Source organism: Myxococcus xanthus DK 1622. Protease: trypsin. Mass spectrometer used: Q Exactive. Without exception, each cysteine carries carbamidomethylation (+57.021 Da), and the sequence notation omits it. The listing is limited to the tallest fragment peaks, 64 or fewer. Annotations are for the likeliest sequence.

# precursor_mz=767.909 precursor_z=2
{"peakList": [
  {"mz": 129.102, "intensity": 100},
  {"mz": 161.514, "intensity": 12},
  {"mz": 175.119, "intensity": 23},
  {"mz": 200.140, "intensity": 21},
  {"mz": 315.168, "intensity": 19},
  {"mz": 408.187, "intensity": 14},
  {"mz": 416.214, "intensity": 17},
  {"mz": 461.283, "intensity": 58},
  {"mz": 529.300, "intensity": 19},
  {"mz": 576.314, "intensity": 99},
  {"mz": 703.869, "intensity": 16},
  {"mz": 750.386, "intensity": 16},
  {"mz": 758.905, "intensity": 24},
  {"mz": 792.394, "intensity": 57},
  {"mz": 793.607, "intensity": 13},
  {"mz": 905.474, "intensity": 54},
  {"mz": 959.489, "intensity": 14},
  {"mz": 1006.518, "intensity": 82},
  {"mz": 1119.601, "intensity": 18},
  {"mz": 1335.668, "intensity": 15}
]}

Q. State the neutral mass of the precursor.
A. The m/z less the proton mass (1.00728), all multiplied by 2, is 1533.803 Da.

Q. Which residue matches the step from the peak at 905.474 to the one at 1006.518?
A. The observed gap, 101.044, agrees with the residue mass of threonine (T), 101.048.

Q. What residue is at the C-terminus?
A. K, that is, lysine.

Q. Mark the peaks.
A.
461.283 y4
576.314 y5 +N(deam)
792.394 y7 +TD
905.474 y8 +I
1006.518 y9 +T
1119.601 y10 +L
1335.668 y12 +DT
200.140 b2 +AK
315.168 b3 +D
416.214 b4 +T
529.300 b5 +L
129.102 y1-H2O
758.905 precursor-H2O++

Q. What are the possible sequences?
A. AKDTLTITDN(deam)RTGK
Confidence: near certain
Competing matches: n/a

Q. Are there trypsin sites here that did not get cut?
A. 2 (after K2 and R11).

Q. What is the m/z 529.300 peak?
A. m/z 529.300 = b5; the first 5 residues (AKDTL), charge 1+.